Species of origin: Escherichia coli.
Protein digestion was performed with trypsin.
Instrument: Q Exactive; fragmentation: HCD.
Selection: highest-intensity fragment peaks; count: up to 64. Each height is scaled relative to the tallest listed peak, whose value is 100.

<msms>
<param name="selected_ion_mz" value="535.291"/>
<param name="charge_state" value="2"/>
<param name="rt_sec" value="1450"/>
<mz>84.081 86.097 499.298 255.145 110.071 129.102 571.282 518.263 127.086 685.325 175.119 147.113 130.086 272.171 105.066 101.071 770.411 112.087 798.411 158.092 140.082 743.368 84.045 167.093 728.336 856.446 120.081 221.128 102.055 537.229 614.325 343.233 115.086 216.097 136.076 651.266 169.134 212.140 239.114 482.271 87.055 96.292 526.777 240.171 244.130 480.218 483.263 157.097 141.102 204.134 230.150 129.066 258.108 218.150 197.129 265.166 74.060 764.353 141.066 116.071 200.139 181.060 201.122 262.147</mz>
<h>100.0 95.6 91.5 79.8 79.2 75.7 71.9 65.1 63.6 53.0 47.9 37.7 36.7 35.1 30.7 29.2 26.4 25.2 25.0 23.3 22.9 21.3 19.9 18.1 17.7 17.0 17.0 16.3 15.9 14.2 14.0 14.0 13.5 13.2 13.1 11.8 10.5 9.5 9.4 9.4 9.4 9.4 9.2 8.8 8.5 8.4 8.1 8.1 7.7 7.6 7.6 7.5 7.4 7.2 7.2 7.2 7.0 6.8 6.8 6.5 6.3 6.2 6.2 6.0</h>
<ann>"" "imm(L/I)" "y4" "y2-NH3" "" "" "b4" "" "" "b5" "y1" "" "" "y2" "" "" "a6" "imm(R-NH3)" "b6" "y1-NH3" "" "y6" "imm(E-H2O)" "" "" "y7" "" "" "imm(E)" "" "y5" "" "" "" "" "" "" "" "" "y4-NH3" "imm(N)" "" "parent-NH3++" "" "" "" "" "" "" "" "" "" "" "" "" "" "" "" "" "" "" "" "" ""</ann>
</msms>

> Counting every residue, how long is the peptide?
The peptide has 8 residues.

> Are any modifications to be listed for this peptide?
Yes, carbamidomethylation on the N-terminus.

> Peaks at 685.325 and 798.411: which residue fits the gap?
The spacing comes out at 113.086. That corresponds to leucine or isoleucine (L/I), residue mass 113.084.

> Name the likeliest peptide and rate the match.
[+57.0215]-RLEDNLPR
How sure: 0.85
Also possible: something else 0.15

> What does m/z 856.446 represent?
At m/z 856.446: y7, corresponding to the last 7 residues (LEDNLPR), charge 1+.

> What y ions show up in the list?
y1, y2, y4, y5, y6 and y7.